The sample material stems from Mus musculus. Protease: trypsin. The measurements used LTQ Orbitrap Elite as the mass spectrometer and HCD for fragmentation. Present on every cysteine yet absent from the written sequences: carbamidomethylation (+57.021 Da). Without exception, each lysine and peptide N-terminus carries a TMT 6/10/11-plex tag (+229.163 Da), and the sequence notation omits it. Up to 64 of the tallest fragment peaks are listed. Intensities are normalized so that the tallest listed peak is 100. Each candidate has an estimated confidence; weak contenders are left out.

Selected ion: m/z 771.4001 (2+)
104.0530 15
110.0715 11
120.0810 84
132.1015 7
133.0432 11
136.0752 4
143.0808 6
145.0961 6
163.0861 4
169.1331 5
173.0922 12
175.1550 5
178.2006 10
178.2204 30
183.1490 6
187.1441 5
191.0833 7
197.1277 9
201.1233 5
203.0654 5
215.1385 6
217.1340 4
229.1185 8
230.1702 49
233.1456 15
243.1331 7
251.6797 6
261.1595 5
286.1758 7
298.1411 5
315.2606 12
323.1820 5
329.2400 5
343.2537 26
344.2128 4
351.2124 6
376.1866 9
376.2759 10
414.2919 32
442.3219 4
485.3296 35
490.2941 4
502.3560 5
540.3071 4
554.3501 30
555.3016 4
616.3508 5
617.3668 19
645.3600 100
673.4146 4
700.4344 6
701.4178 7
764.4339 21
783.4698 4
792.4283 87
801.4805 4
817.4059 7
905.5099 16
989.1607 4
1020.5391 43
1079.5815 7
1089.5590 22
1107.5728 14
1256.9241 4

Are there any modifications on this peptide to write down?
No.

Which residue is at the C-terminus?
L/I, that is, leucine or isoleucine.

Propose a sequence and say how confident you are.
LAACFLDSMATL
Conf.: firm, 99%

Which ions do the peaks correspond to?
132.1015 [y1] | 343.2537 [b1] | 414.2919 [b2] | 485.3296 [b3] | 645.3600 [b4] | 792.4283 [b5] | 905.5099 [b6] | 1020.5391 [b7] | 1107.5728 [b8] | 215.1385 [y2-H2O] | 286.1758 [y3-H2O] | 1089.5590 [b8-H2O] | 315.2606 [a1] | 617.3668 [a4] | 764.4339 [a5] | 1079.5815 [a8] | 143.0808 [internal AA] | 145.0961 [internal AT-CO] | 173.0922 [internal AT] | 201.1233 [internal LD-CO] | 203.0654 [internal DS] | 229.1185 [internal LD] | 261.1595 [internal FL] | 376.1866 [internal FLD] | 104.0530 [M immonium] | 120.0810 [F immonium] | 133.0432 [C(cam) immonium] | 230.1702 [cleaved tag]